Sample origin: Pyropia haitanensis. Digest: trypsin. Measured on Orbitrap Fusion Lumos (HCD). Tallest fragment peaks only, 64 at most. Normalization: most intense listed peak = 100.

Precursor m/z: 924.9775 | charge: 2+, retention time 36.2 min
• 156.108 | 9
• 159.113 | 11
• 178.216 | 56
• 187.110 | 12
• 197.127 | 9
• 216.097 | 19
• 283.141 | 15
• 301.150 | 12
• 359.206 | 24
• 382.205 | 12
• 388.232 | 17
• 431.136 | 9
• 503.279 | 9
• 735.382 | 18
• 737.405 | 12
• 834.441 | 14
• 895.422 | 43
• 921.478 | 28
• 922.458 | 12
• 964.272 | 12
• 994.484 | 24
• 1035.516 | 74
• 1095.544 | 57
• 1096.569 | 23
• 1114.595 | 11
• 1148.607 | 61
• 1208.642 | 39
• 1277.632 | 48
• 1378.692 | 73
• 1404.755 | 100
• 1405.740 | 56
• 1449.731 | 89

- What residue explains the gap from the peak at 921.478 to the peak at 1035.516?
  The two peaks differ by 114.038; this matches asparagine (N), residue mass 114.043.

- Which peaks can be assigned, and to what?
  y3 at 359.206; y6 at 735.382; y7 at 834.441; y8 at 921.478; y9 at 1035.516; y10 at 1148.607; y11 at 1277.632; y12 at 1378.692; y13 at 1449.731; b2 at 187.110; b4 at 301.150; b12 at 1114.595; b4-H2O at 283.141; b5-H2O at 382.205; b12-H2O at 1096.569; a2 at 159.113

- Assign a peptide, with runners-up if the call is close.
  SVGGVATEINSVNYVSPR
Match confidence: very strong

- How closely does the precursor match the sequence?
  Since the calculated m/z is 924.9761, the error works out to +1.5 ppm.

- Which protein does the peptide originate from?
  Photosystem II CP43 reaction center protein (psbC, Q1XDD1, Pyropia yezoensis), residues 421 to 438 (shared; other genes: 1).